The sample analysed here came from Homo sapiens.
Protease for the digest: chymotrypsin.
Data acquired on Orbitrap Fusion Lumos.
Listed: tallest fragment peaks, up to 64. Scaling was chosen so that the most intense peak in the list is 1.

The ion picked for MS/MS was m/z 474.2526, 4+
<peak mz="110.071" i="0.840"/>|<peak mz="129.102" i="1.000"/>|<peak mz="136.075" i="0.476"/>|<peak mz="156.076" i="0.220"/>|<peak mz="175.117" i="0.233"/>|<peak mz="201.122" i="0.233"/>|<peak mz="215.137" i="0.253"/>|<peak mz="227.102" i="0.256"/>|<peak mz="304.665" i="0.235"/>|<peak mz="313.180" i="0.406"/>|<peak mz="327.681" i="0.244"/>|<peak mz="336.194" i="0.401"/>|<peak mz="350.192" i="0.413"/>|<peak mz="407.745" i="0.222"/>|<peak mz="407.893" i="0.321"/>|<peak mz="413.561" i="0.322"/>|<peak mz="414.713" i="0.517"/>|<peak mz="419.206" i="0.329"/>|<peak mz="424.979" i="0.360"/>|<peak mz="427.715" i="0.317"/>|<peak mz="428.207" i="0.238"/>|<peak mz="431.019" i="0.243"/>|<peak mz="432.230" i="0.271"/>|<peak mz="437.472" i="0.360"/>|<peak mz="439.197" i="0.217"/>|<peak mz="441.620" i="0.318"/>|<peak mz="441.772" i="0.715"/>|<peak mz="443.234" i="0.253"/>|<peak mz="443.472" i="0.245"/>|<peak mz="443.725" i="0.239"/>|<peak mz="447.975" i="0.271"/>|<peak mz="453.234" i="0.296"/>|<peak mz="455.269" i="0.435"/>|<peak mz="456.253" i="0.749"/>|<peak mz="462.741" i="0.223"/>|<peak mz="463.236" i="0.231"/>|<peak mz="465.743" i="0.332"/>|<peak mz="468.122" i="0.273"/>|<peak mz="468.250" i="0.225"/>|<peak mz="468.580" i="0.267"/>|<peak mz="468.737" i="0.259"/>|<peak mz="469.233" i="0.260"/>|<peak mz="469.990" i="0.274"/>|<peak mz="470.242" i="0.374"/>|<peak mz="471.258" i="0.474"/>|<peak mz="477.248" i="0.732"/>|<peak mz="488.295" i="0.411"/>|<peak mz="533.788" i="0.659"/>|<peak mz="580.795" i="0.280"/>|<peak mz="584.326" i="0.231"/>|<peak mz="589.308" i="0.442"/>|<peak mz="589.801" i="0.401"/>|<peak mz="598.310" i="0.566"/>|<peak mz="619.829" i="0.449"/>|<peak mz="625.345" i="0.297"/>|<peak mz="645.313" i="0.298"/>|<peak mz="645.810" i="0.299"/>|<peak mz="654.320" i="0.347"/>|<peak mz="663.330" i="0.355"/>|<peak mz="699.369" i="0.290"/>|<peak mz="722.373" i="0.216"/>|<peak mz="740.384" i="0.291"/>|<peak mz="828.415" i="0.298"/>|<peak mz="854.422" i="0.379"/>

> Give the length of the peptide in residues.
Peptide length = 16 residues.

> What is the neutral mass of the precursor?
1892.981 Da, the result of (m/z minus 1.00728) times 4.

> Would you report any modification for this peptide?
No.

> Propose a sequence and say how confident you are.
KRTSPEELVNDHARKN
Assignment confidence: 0.99
Lower-ranked matches: n/a

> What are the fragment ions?
Imm-H = 110.07; int(PE) = 227.10; y(5)-NH3 2+ = 304.67; y(5) 2+ = 313.18; b(6) 2+ = 350.19; b(7) 2+ = 414.71; y(7)-NH3 2+ = 419.21; y(7) 2+ = 427.72; b(4)-H2O = 455.27; b(4)-NH3 = 456.25; b(8)-NH3 2+ = 462.74; y(8)-H2O 2+ = 468.25; y(8)-NH3 2+ = 468.74; prec-NH3 4+ = 469.99; prec-NH3 4+ 13C = 470.24; b(8) 2+ = 471.26; y(8) 2+ = 477.25; y(4) = 488.30; y(9) 2+ = 533.79; y(15) 3+ = 589.31; y(10)-NH3 2+ = 589.80; y(10) 2+ = 598.31; y(5) = 625.35; y(11)-NH3 2+ = 654.32; b(6) = 699.37; y(6)-H2O = 722.37; y(6) = 740.38; b(7) = 828.42; y(7) = 854.42

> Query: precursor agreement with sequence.
A theoretical m/z of 474.2527 puts the error at -0.2 ppm.

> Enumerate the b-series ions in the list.
b6, b7 and b8.